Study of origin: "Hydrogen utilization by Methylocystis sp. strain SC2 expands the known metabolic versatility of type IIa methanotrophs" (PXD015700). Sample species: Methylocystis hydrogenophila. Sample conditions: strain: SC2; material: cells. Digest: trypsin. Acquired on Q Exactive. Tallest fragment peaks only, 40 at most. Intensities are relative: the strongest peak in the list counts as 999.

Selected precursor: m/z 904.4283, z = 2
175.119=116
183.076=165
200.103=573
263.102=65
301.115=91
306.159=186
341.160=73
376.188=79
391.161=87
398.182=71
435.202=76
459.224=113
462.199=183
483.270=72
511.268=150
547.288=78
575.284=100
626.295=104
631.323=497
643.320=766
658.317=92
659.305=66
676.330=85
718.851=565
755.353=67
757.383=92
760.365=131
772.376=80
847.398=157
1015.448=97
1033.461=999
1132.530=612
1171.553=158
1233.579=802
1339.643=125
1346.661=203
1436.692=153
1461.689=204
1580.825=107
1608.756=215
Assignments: 175.119 = y1 +R, 306.159 = y2 +M, 435.202 = y3 +E, 631.323 = y5 +PV, 760.365 = y6 +E, 847.398 = y7 +S, 1033.461 = y9 +EG, 1132.530 = y10 +V, 1233.579 = y11 +T, 1346.661 = y12 +L, 1461.689 = y13 +D, 1608.756 = y14 +F, 200.103 = b2 +AQ, 462.199 = b4 +FD, 575.284 = b5 +L, 676.330 = b6 +T, 1015.448 = y9-H2O, 183.076 = b2-NH3, 658.317 = b6-H2O, 659.305 = b6-NH3, 757.383 = b7-H2O, 547.288 = a5, 263.102 = internal FD, 376.188 = internal FDL, 391.161 = internal QFD
Leading candidate: AQFDLTVEGSEPVEMR (0.99)
Modifications: none; Calculated monoisotopic mass: 1806.8458 Da; Observed mass: 1806.842 Da